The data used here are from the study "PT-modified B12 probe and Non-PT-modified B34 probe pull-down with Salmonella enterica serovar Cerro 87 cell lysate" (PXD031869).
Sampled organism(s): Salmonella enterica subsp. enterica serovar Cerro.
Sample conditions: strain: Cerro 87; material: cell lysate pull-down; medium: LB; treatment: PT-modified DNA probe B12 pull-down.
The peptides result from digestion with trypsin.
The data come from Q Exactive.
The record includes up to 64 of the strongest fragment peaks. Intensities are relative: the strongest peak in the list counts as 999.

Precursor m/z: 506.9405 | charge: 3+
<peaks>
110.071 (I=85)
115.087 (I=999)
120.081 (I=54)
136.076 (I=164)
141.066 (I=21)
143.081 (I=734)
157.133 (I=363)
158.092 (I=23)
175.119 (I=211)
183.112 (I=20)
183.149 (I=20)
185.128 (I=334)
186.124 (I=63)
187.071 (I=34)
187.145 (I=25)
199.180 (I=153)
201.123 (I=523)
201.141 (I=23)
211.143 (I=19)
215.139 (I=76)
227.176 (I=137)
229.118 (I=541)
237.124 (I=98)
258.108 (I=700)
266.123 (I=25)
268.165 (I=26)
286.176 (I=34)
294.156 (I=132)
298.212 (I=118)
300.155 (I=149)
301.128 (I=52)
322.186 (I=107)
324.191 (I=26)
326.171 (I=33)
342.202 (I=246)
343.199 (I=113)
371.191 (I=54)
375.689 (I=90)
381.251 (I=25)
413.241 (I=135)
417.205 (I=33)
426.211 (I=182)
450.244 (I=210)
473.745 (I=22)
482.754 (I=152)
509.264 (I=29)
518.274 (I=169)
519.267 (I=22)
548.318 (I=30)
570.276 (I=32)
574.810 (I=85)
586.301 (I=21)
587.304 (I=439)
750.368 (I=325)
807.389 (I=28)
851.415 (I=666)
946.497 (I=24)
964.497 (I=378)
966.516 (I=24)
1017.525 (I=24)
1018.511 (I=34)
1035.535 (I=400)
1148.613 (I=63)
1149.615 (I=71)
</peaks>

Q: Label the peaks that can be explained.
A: 175.119 = y1 +R, 322.186 = y2 +F, 450.244 = y3 +Q, 587.304 = y4 +H, 294.156 = y4^2, 750.368 = y5 +Y, 375.689 = y5^2, 851.415 = y6 +T, 426.211 = y6^2, 964.497 = y7 +L, 482.754 = y7^2, 1035.535 = y8 +A, 518.274 = y8^2, 1148.613 = y9 +L, 574.810 = y9^2, 143.081 = b2 +AA, 258.108 = b3 +D, 371.191 = b4 +L, 158.092 = y1-NH3, 570.276 = y4-NH3, 417.205 = y6-H2O^2, 946.497 = y7-H2O, 473.745 = y7-H2O^2, 1017.525 = y8-H2O, 1018.511 = y8-NH3, 509.264 = y8-H2O^2, 115.087 = a2, 343.199 = a4, 157.133 = int(LA-CO), 185.128 = int(LA), 187.071 = int(AD), 187.145 = int(LT-CO), 199.180 = int(LL-CO), 201.123 = int(DL-CO), 215.139 = int(LT), 227.176 = int(LL), 229.118 = int(DL), 266.123 = int(HQ), 268.165 = int(ALT-H2O), 286.176 = int(ALT), 298.212 = int(LLA), 300.155 = int(ADL), 301.128 = int(YH), 342.202 = int(DLL), 413.241 = int(ADLL), 110.071 = imm H, 120.081 = imm F, 136.076 = imm Y, 1149.615 = y9 M+1

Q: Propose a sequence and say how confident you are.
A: AADLLALTYHQFR
Posterior probability: 0.99
Other candidates: none

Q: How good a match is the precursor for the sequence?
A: Expected m/z 506.9403; deviation +0.4 ppm.